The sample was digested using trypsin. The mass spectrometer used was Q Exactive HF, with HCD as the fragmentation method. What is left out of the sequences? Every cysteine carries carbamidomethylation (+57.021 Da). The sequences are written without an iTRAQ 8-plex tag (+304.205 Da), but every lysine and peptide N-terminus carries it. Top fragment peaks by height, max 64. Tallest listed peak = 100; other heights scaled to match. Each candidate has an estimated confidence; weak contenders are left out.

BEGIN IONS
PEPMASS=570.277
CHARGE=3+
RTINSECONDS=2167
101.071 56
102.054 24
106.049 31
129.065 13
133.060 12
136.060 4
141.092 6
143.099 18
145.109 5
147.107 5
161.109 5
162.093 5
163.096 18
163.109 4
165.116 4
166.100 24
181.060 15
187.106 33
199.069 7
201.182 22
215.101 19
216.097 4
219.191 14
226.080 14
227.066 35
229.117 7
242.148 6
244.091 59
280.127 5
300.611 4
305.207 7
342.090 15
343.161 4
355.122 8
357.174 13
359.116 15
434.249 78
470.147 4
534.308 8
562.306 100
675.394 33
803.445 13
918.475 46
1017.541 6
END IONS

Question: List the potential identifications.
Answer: EQIQDVEDQDVS, secure

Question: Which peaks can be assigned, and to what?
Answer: imm(Q) 101.07, imm(E) 102.05, y1 106.05, y2-H2O 187.11, internal DV 215.10, internal QD-CO 216.10, internal VE 229.12, internal QI 242.15, internal QD 244.09, tag ion 305.21, internal IQD 357.17, internal DQD 359.12, b1 434.25, a2 534.31, b2 562.31, b3 675.39, b4 803.45, b5 918.48, b6 1017.54

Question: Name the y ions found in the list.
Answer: y1.

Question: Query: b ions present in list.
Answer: b1, b2, b3, b4, b5 and b6.